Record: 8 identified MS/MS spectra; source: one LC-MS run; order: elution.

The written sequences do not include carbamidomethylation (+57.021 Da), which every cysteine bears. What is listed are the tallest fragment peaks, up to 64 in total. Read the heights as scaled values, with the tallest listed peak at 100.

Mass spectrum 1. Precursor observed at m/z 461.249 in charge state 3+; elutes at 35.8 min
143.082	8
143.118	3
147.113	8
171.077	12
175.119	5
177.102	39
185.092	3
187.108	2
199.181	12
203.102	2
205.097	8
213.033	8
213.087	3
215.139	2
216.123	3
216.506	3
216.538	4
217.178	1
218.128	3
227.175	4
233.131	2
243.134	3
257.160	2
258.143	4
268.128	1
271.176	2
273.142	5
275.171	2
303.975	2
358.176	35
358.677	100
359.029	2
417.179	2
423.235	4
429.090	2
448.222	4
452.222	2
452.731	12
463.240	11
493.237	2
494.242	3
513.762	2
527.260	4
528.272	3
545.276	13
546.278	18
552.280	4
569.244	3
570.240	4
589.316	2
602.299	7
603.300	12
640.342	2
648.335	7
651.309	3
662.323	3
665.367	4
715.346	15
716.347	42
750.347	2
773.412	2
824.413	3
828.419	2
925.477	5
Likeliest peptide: LLETPSTLHDQK - highly likely, 90%
Peak annotations: 147.11 is y1; 199.18 is a2; 227.18 is b2; 257.16 is y2-H2O; 258.14 is y2-NH3; 275.17 is y2; 463.24 is y8^2+; 513.76 is y9^2+; 527.26 is y4; 640.34 is y5; 828.42 is y7; 925.48 is y8

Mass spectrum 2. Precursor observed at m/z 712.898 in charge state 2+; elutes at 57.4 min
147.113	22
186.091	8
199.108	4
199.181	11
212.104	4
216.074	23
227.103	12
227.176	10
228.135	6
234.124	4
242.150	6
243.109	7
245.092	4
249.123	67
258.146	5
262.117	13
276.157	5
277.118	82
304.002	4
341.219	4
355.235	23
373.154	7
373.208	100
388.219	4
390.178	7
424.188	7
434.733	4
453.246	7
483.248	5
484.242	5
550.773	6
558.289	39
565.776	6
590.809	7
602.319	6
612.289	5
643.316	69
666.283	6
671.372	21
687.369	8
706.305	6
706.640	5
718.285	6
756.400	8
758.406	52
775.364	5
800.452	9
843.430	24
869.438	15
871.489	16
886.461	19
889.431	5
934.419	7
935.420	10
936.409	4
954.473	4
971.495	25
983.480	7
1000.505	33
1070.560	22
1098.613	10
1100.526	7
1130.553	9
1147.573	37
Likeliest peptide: LLQVQSIPGAENR - almost certain, 99%
Peak annotations: 199.18 is a2; 227.18 is b2; 341.22 is int(LQV); 355.24 is b3; 590.81 is y11-H2O^2+; 643.32 is y6; 756.40 is y7; 843.43 is y8; 954.47 is y9-NH3; 971.50 is y9; 1070.56 is y10
Probably mixed in: FEFNQSLGQPEK (2+, m/z 712.35): 147.11 is y1; 276.16 is y2; 277.12 is b2; 373.21 is y3; 424.19 is b3; 558.29 is y5; 671.37 is y6; 758.41 is y7; 886.46 is y8; 1000.51 is y9; 1147.57 is y10

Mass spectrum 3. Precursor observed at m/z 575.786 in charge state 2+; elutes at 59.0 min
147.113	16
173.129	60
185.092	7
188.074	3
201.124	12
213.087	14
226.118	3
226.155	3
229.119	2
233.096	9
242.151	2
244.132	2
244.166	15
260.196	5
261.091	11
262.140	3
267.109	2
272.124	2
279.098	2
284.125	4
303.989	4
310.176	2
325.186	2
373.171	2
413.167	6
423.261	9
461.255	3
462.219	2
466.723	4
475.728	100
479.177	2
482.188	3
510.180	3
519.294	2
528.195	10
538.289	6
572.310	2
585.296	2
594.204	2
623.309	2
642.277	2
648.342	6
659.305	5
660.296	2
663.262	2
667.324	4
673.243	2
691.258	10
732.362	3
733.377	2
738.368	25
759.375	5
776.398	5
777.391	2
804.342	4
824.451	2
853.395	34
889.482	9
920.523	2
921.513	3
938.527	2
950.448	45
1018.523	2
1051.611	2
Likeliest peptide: SLPDAEDYIK - almost certain, 99%
Peak annotations: 147.11 is y1; 173.13 is a2; 185.09 is int(PD-CO); 201.12 is b2; 213.09 is int(PD); 260.20 is y2; 279.10 is int(DY); 284.13 is int(PDA); 413.17 is int(PDAE); 423.26 is y3; 466.72 is y8-H2O^2+; 475.73 is y8^2+; 479.18 is int(AEDY); 528.20 is int(PDAED); 538.29 is y4; 667.32 is y5; 691.26 is int(PDAEDY); 738.37 is y6; 853.40 is y7; 950.45 is y8

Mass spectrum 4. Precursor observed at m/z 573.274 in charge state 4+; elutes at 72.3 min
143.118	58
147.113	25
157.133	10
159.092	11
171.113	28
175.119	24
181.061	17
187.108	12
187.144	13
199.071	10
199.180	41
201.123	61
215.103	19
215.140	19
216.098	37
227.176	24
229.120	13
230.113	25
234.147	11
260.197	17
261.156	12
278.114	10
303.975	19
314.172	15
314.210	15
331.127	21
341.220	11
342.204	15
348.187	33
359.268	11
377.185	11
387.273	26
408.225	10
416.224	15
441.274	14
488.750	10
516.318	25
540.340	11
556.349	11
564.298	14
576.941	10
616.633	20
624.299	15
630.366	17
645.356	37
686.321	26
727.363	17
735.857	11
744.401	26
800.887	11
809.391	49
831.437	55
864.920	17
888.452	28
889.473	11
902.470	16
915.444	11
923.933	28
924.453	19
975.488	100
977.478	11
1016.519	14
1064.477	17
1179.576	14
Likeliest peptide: SQDITQFVGHLSSEHTDFNK - almost certain, 99%
Peak annotations: 147.11 is y1; 199.07 is b2-NH3; 216.10 is b2; 261.16 is y2; 331.13 is b3; 377.19 is int(TQF); 408.23 is y3; 624.30 is y5; 686.32 is y12^2+; 735.86 is y13^2+; 800.89 is y14-NH3^2+; 809.39 is y14^2+; 915.44 is y16-NH3^2+; 923.93 is y16^2+; 1064.48 is y9
Probably mixed in: AVSGWEEVLR (2+, m/z 573.30): 171.11 is b2; 175.12 is y1; 387.27 is y3; 516.32 is y4; 645.36 is y5; 831.44 is y6; 975.49 is y8

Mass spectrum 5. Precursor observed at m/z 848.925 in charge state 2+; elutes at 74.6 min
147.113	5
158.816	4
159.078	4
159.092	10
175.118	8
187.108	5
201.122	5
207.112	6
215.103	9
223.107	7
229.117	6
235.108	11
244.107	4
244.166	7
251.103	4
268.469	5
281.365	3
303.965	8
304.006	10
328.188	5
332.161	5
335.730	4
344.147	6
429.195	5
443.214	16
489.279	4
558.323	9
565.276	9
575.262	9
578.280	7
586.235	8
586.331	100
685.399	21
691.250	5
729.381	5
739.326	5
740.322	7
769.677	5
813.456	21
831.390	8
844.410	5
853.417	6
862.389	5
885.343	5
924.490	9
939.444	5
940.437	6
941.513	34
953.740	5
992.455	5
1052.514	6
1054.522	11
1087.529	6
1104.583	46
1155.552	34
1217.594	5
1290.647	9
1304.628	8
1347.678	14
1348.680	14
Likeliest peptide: YSVGWYQQVPGSGLR - almost certain, 99%
Peak annotations: 159.09 is immonium W; 175.12 is y1; 187.11 is int(SV); 223.11 is a2; 244.11 is int(GW); 251.10 is b2; 332.16 is b3-H2O; 489.28 is y5; 575.26 is b5-H2O; 586.33 is y6; 685.40 is y7; 813.46 is y8; 924.49 is y9-NH3; 941.51 is y9; 1104.58 is y10; 1290.65 is y11; 1347.68 is y12; 1348.68 is y12 isotope

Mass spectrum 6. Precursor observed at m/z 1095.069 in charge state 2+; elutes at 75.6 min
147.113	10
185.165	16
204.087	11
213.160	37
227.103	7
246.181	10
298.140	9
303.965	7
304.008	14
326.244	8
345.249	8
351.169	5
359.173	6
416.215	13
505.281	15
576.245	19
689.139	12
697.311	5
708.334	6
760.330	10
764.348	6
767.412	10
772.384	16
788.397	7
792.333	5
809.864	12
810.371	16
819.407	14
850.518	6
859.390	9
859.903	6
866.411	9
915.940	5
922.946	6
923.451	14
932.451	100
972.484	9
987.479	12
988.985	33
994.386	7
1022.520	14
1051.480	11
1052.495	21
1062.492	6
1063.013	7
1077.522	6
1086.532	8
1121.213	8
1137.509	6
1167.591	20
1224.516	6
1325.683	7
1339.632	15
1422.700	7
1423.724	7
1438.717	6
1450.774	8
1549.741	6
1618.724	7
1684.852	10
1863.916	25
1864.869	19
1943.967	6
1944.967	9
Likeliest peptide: LVLPEAQVGDERDYVCVVK - almost certain, 99%
Peak annotations: 147.11 is y1; 185.17 is a2; 213.16 is b2; 227.10 is int(PE); 246.18 is y2; 298.14 is int(PEA); 326.24 is b3; 345.25 is y3; 359.17 is int(VCV); 505.28 is y4; 767.41 is y6; 819.41 is y14^2+; 850.52 is b8; 922.95 is b16^2+; 923.45 is y16-H2O^2+; 932.45 is y16^2+; 972.48 is b17^2+; 988.99 is y17^2+; 1167.59 is y9; 1339.63 is y11; 1438.72 is y12; 1549.74 is y13-NH3; 1684.85 is b15; 1863.92 is y16; 1943.97 is b17; 1944.97 is b17 isotope

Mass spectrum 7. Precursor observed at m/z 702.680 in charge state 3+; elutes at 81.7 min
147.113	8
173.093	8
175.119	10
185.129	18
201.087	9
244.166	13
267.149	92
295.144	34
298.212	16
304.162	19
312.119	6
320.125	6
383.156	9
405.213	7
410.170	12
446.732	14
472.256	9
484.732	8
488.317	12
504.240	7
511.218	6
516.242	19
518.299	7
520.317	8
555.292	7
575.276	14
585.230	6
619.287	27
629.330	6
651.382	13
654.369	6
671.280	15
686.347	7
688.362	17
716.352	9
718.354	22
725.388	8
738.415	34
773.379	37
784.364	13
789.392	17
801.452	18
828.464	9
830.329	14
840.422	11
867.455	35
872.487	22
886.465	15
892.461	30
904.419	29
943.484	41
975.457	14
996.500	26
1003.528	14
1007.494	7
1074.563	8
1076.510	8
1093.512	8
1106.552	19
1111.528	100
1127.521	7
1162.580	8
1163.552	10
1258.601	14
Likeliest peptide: HSVESMITTLDPGM[Oxidation]APYIK - highly likely, 90%
Peak annotations: 147.11 is y1; 446.73 is y8^2+; 484.73 is b9-H2O^2+; 504.24 is y9^2+; 520.32 is y4; 671.28 is b6; 784.36 is b7; 828.46 is y8-CH4SO; 892.46 is y8; 943.48 is y9-CH4SO; 1007.49 is y9
Probably mixed in: FFDEESYSLLR (2+, m/z 703.34): 175.12 is y1; 295.14 is b2; 410.17 is b3; 488.32 is y4; 651.38 is y5; 738.42 is y6; 867.46 is y7; 996.50 is y8; 1111.53 is y9; 1258.60 is y10

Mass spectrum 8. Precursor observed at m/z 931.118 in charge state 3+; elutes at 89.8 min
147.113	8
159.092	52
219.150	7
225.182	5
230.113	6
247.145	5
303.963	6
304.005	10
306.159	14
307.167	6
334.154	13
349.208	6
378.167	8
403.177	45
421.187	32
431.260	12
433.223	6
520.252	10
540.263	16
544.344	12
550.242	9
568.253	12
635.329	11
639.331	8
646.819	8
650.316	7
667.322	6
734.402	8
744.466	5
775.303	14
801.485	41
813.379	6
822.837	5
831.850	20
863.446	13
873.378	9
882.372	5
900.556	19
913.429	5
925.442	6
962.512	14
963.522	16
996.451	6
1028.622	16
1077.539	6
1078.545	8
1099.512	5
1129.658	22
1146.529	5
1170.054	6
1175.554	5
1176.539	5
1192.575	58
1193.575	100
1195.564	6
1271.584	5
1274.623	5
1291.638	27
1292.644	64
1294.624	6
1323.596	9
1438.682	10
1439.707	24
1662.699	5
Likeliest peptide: ITNDAREDEM[Oxidation]EDNLTQVGSILGNLK - highly likely, 90%
Peak annotations: 147.11 is y1; 431.26 is y4; 544.34 is y5; 744.47 is y7; 775.30 is b13^2+; 801.49 is y8; 822.84 is b14-H2O^2+; 831.85 is b14^2+; 873.38 is b15-H2O^2+; 882.37 is b15^2+; 900.56 is y9; 925.44 is parent-NH3^3+; 1028.62 is y10; 1129.66 is y11; 1662.70 is b14

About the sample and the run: The biological material was derived from Bos taurus. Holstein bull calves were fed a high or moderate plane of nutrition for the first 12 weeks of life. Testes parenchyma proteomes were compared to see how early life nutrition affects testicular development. Sample conditions: material: testes parenchyma. Digestion protease: trypsin. The instrument was Q Exactive, and the fragmentation method was HCD.